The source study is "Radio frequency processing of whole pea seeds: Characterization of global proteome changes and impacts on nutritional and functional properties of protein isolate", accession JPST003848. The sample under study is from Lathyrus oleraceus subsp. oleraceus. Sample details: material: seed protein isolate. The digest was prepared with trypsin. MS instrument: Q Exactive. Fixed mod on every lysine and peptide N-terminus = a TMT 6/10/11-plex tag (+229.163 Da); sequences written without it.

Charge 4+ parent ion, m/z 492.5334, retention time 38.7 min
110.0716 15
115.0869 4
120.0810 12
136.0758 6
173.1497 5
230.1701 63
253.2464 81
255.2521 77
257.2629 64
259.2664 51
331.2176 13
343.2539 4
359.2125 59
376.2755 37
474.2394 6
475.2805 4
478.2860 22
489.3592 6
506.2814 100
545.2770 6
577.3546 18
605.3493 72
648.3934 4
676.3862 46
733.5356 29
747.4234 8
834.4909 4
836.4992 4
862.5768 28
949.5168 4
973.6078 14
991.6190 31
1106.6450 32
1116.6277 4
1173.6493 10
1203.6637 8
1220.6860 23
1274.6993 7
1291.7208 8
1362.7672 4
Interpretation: EFVAANDEEKK (confident)
Mods: only the fixed ones; Calculated mass: 1966.0980 Da; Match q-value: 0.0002; Taxon: Pisum sativum; Residues the ladder does not order: none
Ions assigned: 120.0810 (imm(F)); 230.1701 (whole tag); 359.2125 (b1+); 376.2755 (y1+); 478.2860 (a2+); 506.2814 (b2+); 577.3546 (a3+); 605.3493 (b3+); 648.3934 (a4+); 676.3862 (b4+); 733.5356 (y2+); 747.4234 (b5+); 862.5768 (y3+); 973.6078 (y4-H2O+); 991.6190 (y4+); 1106.6450 (y5+); 1203.6637 (y6-NH3+); 1220.6860 (y6+); 1274.6993 (y7-NH3+); 1291.7208 (y7+); 1362.7672 (y8+)